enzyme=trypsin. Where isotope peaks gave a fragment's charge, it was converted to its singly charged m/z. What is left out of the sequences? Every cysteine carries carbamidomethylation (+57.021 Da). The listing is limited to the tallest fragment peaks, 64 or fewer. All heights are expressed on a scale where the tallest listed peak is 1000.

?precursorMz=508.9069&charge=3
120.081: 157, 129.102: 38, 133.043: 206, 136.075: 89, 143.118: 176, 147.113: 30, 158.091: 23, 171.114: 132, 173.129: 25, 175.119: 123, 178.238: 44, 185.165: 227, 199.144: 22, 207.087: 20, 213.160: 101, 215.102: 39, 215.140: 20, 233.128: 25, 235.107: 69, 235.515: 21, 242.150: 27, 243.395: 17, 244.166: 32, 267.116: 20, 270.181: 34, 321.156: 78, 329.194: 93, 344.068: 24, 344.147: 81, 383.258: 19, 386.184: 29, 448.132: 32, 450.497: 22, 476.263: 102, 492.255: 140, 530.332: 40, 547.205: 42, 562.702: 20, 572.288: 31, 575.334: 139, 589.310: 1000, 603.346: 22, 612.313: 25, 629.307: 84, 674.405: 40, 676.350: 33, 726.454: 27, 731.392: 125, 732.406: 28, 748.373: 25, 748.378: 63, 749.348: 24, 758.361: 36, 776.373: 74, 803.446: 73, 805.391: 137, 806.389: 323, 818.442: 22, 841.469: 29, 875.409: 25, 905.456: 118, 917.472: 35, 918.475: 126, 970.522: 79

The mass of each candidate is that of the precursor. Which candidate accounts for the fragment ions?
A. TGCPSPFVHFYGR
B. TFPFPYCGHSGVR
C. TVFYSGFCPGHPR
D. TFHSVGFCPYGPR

Answer: D

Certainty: 99%
Annotated peaks: {"y1": 175.12, "y3": 329.19, "y4": 492.26, "y5": 589.31, "y6": 749.35, "b3": 386.18, "b5": 572.29, "b6": 629.31, "b7": 776.37, "y1-NH3": 158.09, "b7-H2O": 758.36, "a7": 748.38, "imm. F": 120.08, "imm. C(cam)": 133.04, "imm. Y": 136.08}